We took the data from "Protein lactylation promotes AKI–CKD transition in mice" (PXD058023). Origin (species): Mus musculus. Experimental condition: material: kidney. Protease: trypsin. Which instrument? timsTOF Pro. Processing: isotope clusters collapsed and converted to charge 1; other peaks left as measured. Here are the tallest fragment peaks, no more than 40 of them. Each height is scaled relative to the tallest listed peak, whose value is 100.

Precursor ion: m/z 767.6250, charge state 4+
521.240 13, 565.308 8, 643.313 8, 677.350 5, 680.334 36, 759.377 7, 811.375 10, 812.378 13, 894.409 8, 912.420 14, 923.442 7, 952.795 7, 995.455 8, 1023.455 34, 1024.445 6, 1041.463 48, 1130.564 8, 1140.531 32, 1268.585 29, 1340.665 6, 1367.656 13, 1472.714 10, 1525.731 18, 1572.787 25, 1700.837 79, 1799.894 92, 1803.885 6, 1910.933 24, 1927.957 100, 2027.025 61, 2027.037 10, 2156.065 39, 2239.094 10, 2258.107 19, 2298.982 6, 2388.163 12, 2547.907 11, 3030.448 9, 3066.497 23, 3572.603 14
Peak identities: 923.442 [y7], 1472.714 [y11], 1700.837 [y13], 1799.894 [y14], 1927.957 [y15], 2027.025 [y16], 2156.065 [y17], 2388.163 [y19], 565.308 [b6], 680.334 [b7], 811.375 [b8], 912.420 [b9], 1041.463 [b10], 521.240 [b10^2+], 1140.531 [b11], 1268.585 [b12], 1367.656 [b13], 2258.107 [b20], 1910.933 [y15-NH3], 2239.094 [y18-H2O], 894.409 [b9-H2O], 1023.455 [b10-H2O]
Leading candidate: GHVTGIDMTEVQVEVAK(hib)TYLEHHMEK, probability 0.35; alternatively none of these, probability 0.65